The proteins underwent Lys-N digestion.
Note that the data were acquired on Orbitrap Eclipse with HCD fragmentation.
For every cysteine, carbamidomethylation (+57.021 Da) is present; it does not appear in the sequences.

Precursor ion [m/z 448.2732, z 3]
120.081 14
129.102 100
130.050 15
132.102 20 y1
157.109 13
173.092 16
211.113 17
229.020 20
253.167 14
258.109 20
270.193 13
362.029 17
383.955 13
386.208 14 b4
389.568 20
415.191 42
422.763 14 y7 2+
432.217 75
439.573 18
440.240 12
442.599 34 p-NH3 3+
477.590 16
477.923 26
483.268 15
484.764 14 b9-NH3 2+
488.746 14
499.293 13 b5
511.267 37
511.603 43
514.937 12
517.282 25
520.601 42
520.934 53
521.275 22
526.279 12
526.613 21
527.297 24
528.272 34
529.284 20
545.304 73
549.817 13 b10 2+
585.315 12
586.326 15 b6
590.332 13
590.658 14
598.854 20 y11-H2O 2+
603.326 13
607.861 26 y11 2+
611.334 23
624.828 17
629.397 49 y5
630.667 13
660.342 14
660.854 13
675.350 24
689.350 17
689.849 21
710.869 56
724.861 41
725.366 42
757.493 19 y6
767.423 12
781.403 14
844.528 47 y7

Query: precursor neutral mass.
Applying (m/z − 1.00728) × 3 yields 1341.798 Da.

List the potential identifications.
1) KEAGISKDRILI, probability 99%